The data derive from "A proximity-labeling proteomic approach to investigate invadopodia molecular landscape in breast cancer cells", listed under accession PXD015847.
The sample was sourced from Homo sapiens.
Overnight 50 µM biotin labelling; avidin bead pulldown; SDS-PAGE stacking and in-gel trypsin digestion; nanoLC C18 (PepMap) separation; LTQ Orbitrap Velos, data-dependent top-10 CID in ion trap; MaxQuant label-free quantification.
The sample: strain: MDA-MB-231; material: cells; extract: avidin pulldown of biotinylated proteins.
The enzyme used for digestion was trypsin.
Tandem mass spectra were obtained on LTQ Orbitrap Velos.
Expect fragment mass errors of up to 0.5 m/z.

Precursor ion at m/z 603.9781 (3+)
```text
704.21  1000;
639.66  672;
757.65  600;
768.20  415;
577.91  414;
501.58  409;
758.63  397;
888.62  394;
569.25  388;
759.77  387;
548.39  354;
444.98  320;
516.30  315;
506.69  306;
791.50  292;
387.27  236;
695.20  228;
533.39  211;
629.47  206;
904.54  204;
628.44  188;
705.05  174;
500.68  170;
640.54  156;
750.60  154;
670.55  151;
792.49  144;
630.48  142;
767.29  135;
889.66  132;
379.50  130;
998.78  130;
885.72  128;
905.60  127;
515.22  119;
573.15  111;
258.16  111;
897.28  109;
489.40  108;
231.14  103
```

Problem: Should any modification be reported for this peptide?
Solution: Modifications to report: none.

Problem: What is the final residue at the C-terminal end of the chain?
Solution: Lysine [K].

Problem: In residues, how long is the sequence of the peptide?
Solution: The peptide has 15 residues.

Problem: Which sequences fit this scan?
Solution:
- QFQELYLMSHSVSLK, high

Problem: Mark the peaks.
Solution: y6 = 670.55, y7 = 757.65, y7(2+) = 379.50, y8 = 888.62, y8(2+) = 444.98, y9(2+) = 501.58, y12(2+) = 704.21, y13(2+) = 768.20, y12-H2O(2+) = 695.20, b2-H2O = 258.16, b3-NH3 = 387.27, b5-H2O = 628.44, b5-NH3 = 629.47, b6-H2O = 791.50, b7-H2O = 904.54, y5 or b4 = 533.39, y11(2+) or b10(2+) = 639.66, y8 M+1 = 889.66, b7-H2O M+1 = 905.60

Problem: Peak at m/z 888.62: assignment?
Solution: m/z 888.62 corresponds to y8, i.e. the last 8 residues (MSHSVSLK), charge 1+.

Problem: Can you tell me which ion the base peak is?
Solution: The signal at m/z 704.21 is annotated y12(2+): the last 12 residues (ELYLMSHSVSLK), charge 2+.

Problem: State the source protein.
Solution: Protein FAM83G (FAM83G, A6ND36), residues 299 to 313.